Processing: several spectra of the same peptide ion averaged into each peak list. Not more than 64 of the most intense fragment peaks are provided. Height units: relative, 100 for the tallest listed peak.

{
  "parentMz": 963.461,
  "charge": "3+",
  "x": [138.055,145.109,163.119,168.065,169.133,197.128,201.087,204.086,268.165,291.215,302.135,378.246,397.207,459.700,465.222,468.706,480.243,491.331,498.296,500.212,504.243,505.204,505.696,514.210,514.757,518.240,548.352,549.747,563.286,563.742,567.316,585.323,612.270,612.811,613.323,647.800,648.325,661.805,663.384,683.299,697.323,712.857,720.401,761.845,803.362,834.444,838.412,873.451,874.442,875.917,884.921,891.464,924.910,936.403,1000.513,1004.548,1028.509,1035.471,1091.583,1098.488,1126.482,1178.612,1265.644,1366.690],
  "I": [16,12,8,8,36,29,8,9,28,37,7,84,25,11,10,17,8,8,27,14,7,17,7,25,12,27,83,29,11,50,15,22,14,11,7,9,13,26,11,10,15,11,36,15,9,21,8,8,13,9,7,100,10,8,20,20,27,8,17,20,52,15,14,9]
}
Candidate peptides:
#1 [iTRAQ4plex]-RQSS[Phospho]PSC[Carbamidomethyl]VPVAETSSSIGNGDGISK[iTRAQ4plex] 0.65
#2 [iTRAQ4plex]-RQS[Phospho]SPSC[Carbamidomethyl]VPVAETSSSIGNGDGISK[iTRAQ4plex] 0.30
Peak labels (top candidate): whole tag 145.109, internal VP-CO 169.133, internal VP 197.128, internal AE 201.087, internal PVA 268.165, y1 291.215, internal AET 302.135, y2 378.246, internal PVAE 397.207, b7-H3PO4²⁺ 465.222, y3 491.331, b7-H2O²⁺ 505.204, b7-NH3²⁺ 505.696, b7²⁺ 514.210, b8-H3PO4²⁺ 514.757, y4 548.352, b9-H3PO4²⁺ 563.286, b8²⁺ 563.742, b4-H3PO4 585.323, b9²⁺ 612.270, b10-H3PO4²⁺ 612.811, b10-H3PO4²⁺ 13C 613.323, b10²⁺ 661.805, y5 663.384, b4 683.299, b11²⁺ 697.323, b12-H3PO4²⁺ 712.857, y6 720.401, b12²⁺ 761.845, b13-H2O²⁺ 803.362, y7 834.444, y8-H2O 873.451, y8-NH3 874.442, y8 891.464, y9 1004.548, b8-H3PO4 1028.509, y10 1091.583, a8 1098.488, b8 1126.482, y11 1178.612, y12 1265.644, y13 1366.690

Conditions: Origin (species): Mus musculus. Fragment ions were generated by HCD.